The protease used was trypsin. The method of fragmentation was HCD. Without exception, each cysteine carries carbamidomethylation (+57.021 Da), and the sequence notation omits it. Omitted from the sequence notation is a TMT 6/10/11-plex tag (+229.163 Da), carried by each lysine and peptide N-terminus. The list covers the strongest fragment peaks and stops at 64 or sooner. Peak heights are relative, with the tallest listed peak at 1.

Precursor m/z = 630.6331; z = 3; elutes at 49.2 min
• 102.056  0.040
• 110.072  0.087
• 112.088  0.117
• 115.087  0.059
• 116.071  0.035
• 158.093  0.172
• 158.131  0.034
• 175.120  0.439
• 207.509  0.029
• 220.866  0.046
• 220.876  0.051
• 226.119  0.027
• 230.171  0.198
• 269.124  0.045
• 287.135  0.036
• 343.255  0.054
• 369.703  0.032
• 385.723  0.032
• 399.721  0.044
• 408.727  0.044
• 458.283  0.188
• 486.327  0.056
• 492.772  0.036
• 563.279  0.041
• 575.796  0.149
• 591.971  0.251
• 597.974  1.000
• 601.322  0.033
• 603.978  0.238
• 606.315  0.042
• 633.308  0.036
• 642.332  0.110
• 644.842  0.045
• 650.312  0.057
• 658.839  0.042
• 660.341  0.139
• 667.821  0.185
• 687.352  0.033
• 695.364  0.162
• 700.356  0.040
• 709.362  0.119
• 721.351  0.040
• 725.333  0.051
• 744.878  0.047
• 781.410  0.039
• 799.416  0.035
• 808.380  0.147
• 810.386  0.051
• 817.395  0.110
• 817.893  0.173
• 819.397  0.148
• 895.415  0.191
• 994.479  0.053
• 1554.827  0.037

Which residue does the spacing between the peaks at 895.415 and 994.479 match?
The gap is 99.064, which matches valine (V), residue mass 99.068.

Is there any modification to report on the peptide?
Yes - phosphorylation on S3.

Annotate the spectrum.
102.06 = imm(E), 112.09 = imm(R-NH3), 158.09 = y1-NH3, 175.12 = y1, 230.17 = intact tag, 287.14 = y2-NH3, 343.26 = b1, 399.72 = b5-H3PO4++, 458.28 = b2, 492.77 = b7-H3PO4++, 563.28 = y5, 575.80 = y11++, 597.97 = p-H3PO4+++, 633.31 = y12++, 642.33 = b4-H3PO4, 650.31 = y6, 658.84 = b11-H3PO4++, 667.82 = y13-H3PO4++, 709.36 = b12-H3PO4++, 721.35 = y7, 725.33 = y14-H3PO4++, 744.88 = b13-H3PO4++, 808.38 = y8, 895.42 = y9, 994.48 = y10

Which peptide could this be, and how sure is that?
LDS(ph)DRVSSASSTAER, probability 98%

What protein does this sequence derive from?
Afadin (Afdn, Q9QZQ1), residues 555 to 569.

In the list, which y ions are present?
y1, y5, y6, y7, y8, y9, y10, y11 and y12.

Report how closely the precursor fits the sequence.
Theory gives m/z 630.6316; the error is then +2.3 ppm.

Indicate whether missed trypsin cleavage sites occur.
The missed-cleavage count is 1, with no cut after R5.